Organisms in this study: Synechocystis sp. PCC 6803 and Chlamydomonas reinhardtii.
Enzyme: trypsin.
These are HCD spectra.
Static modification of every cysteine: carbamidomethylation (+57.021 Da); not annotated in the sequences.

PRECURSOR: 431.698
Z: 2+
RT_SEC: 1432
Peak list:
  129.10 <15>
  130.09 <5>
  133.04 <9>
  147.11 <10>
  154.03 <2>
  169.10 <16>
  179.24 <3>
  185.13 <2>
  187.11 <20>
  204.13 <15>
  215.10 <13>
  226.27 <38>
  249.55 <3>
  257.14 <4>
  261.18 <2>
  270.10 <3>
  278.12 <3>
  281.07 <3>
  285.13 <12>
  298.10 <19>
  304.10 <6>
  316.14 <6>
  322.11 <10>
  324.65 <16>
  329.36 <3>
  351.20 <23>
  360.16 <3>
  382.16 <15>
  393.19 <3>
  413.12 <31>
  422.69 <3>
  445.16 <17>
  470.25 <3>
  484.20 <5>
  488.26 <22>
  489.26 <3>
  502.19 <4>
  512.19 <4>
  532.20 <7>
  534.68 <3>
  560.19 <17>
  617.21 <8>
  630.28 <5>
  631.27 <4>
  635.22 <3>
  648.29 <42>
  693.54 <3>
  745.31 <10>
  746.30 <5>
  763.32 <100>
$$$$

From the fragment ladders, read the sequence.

Converting the precursor at m/z 431.698 (2+) to neutral mass gives 861.381 Da.

The y series goes from the C-terminus, and its starting value is water plus a proton (19.018):
y1 147.11: +128.09 = K
y2 204.13: +57.02 = G
y3 351.20: +147.07 = F
y4 488.26: +137.06 = H
y5 648.29: +160.03 = C(+57.02)
y6 763.32: +115.03 = D
Gap between the last y ion and the whole peptide (MH+): 99.07 = V

For the b series, read from the N-terminus and start from a proton (1.007):
b2 215.10: +214.09 = a mass that would fit D + V
b4 512.19: +297.09 = a mass that would fit C(+57.02) + H
Remaining mass between the last b ion and MH+ - H2O: 332.19 = a gap that this step does not resolve

Peptide matched to the spectrum: VDCHFGK, computed mass 861.380 Da.

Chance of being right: 99%
Ions assigned:
147.11 → y1
204.13 → y2
351.20 → y3
488.26 → y4
648.29 → y5
324.65 → y5++
763.32 → y6
382.16 → y6++
215.10 → b2
512.19 → b4
129.10 → y1-H2O
130.09 → y1-NH3
470.25 → y4-H2O
631.27 → y5-NH3
316.14 → y5-NH3++
745.31 → y6-H2O
187.11 → a2
484.20 → a4
422.69 → parent-H2O++
257.14 → int(HF-CO)
270.10 → int(CH-CO)
285.13 → int(HF)
298.10 → int(CH)
413.12 → int(DCH)
445.16 → int(CHF)
502.19 → int(CHFG)
560.19 → int(DCHF)
133.04 → immonium C(cam)